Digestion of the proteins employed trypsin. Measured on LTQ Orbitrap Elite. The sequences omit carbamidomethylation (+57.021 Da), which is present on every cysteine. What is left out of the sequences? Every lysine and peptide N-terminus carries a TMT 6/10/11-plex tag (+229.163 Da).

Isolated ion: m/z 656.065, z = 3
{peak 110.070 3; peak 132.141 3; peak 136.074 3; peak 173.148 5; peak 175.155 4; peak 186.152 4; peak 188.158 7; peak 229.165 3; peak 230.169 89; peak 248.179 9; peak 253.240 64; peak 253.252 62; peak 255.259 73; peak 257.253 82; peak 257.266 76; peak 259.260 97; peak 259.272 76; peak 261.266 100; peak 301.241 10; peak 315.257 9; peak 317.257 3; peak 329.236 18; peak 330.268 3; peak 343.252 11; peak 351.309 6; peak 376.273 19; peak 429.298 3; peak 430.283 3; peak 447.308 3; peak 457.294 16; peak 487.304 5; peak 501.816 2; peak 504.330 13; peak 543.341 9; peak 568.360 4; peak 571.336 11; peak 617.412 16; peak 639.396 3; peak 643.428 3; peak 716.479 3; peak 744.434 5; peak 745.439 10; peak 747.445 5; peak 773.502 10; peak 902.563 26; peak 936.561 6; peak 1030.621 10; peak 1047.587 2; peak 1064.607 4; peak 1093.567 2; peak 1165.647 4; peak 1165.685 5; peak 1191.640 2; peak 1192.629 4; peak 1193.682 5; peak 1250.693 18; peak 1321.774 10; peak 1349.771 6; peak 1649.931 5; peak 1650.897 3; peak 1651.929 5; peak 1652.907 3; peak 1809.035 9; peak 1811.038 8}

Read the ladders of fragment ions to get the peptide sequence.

Precursor (3+) at m/z 656.065: neutral mass 1965.173 Da.

Series: y; read from: C-terminus; start: water plus a proton (19.018):
y1 376.273: +357.255 = K(+229.16)
y2 504.330: +128.057 = Q
y3 617.412: +113.082 = L/I
y4 716.479: +99.067 = V
y5 773.502: +57.023 = G
y6 936.561: +163.059 = Y
Interval from the last y ion to the full peptide (MH+): 1029.62 = an unresolved gap

The b-ion series, read from the N-terminus, with a start of 1.007 (one proton):
b1 343.252: +342.245 = L/I with the terminal +229.16
b2 430.283: +87.031 = S
b4 902.563: +472.280 = a gap (could be D + K(+229.16), in either order)
b5 1030.621: +128.058 = Q
b6 1193.682: +163.061 = Y
b7 1250.693: +57.011 = G
b8 1349.771: +99.078 = V
Last b ion to whole peptide (MH+, less water): 598.40 = an unresolved gap

Putting the steps together: LS{472.280}QYGVLQK. This is not a full sequence. I and L are not distinguished.

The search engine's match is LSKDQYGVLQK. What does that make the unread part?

The gap of 472.280 is K[TMT6plex]D, calculated 472.285.
Calculated mass 1965.187 Da; observed 1965.173 Da.

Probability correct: 99%
Fragment annotation: 136.074 (Imm-Y) | 230.169 (whole tag) | 315.257 (a1) | 343.252 (b1) | 376.273 (y1) | 430.283 (b2) | 487.304 (y2-NH3) | 504.330 (y2) | 617.412 (y3) | 716.479 (y4) | 773.502 (y5) | 902.563 (b4) | 936.561 (y6) | 1030.621 (b5) | 1047.587 (y7-NH3) | 1165.685 (a6) | 1193.682 (b6) | 1250.693 (b7) | 1321.774 (a8) | 1349.771 (b8)